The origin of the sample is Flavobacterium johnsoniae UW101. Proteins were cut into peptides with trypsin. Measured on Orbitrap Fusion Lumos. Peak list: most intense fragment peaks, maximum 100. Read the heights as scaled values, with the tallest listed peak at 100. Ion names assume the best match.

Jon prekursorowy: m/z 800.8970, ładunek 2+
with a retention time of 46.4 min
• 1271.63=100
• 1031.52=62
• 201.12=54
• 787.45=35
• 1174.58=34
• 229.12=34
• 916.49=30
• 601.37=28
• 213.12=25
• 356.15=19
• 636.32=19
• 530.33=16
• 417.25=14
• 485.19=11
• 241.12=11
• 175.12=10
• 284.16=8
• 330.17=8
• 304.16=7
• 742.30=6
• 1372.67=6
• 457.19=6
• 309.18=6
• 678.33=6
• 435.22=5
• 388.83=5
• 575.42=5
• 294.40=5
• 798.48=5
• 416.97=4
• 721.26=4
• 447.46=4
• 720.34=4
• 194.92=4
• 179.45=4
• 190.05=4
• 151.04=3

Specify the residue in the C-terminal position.
That is arginine (R).

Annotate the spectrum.
1271.63 y10, 1031.52 y8, 201.12 a2, 787.45 y6, 1174.58 y9, 229.12 b2, 916.49 y7, 601.37 y5, 213.12 int(PE(+14.02)-CO), 356.15 int(PE(+14.02)D), 636.32 y10^2, 530.33 y4, 417.25 y3, 485.19 int(PE(+14.02)DE), 241.12 int(PE(+14.02)), 175.12 y1, 330.17 b3, 304.16 y2, 742.30 int(PE(+14.02)DEWA), 1372.67 y11, 457.19 int(TPE(+14.02)D), 678.33 y11-NH3^2

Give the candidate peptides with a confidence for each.
DLTPE(+14.02)DEWALLER (confidence 90%)

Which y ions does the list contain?
y1, y2, y3, y4, y5, y6, y7, y8, y9, y10 and y11.

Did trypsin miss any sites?
No, none.

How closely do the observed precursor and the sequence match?
Expected m/z 800.8963; deviation +0.9 ppm.

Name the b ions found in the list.
b2 and b3.